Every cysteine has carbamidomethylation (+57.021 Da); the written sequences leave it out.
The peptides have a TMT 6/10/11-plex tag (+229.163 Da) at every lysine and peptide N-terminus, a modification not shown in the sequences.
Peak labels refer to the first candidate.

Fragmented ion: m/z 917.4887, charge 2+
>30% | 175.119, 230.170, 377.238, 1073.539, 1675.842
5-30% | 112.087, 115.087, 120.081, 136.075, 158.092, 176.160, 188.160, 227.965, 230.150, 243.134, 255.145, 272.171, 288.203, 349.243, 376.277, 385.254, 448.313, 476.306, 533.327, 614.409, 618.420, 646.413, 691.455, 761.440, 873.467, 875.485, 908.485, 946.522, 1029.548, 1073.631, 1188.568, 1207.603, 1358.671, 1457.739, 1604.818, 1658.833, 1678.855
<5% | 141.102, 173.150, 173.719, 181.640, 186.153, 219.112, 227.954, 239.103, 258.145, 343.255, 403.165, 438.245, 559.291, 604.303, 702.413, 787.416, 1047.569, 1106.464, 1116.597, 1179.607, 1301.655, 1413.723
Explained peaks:
112.09 → imm. R-NH3
120.08 → imm. F
158.09 → y1-NH3
175.12 → y1
230.17 → intact tag
243.13 → LE internal
255.15 → y2-NH3
272.17 → y2
349.24 → a1
377.24 → b1
385.25 → y3
403.17 → CLE internal
448.31 → a2
476.31 → b2
533.33 → b3
618.42 → a4
646.41 → b4
761.44 → b5
787.42 → y6
875.49 → b7
908.49 → p-H2O(2+)
946.52 → b8
1029.55 → b9-H2O
1047.57 → b9
1073.54 → y10
1179.61 → a10
1188.57 → y11
1207.60 → b10
1301.66 → y12
1358.67 → y13
1457.74 → y14
Rank 1: FVGIDGGATCLEIPR, 0.99
Mods: only the fixed ones
Bond coverage: 12 of 14
Order taken from the database: L11-E12

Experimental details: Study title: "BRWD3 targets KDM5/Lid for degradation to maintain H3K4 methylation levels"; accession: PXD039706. The biological source of the sample is Drosophila melanogaster. Recorded for this sample: material: embryos; time: 18-24 h after egg laying; extract: anti-HA immunoprecipitation; mixed conditions: BRWD3-HA IP and Oregon-R control IP, 3 replicates each. Protease: trypsin. Which instrument and fragmentation? Orbitrap Fusion and HCD.